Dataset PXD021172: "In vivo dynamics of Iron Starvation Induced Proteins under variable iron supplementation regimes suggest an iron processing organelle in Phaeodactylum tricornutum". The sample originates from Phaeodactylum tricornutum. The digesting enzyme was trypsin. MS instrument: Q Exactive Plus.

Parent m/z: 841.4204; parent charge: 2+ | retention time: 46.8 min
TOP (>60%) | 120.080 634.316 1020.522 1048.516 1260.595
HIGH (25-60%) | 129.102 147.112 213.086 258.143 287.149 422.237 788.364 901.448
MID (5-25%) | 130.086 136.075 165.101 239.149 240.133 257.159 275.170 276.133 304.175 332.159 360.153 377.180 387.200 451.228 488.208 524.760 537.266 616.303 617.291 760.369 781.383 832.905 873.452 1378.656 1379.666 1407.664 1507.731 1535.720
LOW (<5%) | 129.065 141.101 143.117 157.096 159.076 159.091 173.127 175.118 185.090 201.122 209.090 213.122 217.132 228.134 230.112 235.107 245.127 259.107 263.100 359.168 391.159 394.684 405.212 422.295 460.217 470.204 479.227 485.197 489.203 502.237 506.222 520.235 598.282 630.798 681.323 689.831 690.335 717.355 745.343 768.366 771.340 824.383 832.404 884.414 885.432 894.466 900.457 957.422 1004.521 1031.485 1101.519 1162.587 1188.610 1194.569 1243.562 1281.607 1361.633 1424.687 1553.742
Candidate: FRPSGGGELFPDFQK (confidence 99%)
Modifications: none; Molecular formula: C78H112N20O22; Precursor mass error: +0.1 ppm; Intensity explained: 87%; Bond coverage: 10 of 14; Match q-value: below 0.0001; Neutral mass: 1680.826 Da; Stretches of unproven order: F1-R2, G5-E8
Matched peaks: 120.080 -> Imm-F, 129.102 -> y1-18, 130.086 -> y1-17, 147.112 -> y1, 157.096 -> internal PS-28, 185.090 -> internal PS, 213.086 -> internal PD, 217.132 -> internal FP-28, 235.107 -> internal DF-28, 245.127 -> internal FP, 257.159 -> y2-18, 258.143 -> y2-17, 263.100 -> internal DF, 275.170 -> y2, 276.133 -> internal FQ, 287.149 -> b2-17, 304.175 -> b2, 360.153 -> internal FPD, 391.159 -> internal DFQ, 394.684 -> b8^2, 405.212 -> y3-17, 422.237 -> y3, 451.228 -> b9^2, 485.197 -> internal PSGGGE, 488.208 -> internal PDFQ, 520.235 -> y4-17, 524.760 -> b10^2, 537.266 -> y4, 616.303 -> y5-18, 617.291 -> y5-17, 630.798 -> b12^2, 634.316 -> y5, 681.323 -> y13-17^2, 689.831 -> y13^2, 690.335 -> y13^2 13C, 760.369 -> a8, 768.366 -> b14^2, 771.340 -> b8-17, 781.383 -> y6, 788.364 -> b8, 832.404 -> p-18^2, 832.905 -> p-17^2, 873.452 -> a9, 884.414 -> b9-17, 894.466 -> y7, 901.448 -> b9, 1020.522 -> a10, 1031.485 -> b10-17, 1048.516 -> b10, 1194.569 -> y11, 1243.562 -> b12-17, 1260.595 -> b12, 1281.607 -> y12, 1361.633 -> y13-17, 1378.656 -> y13, 1379.666 -> a13, 1407.664 -> b13, 1507.731 -> a14, 1535.720 -> b14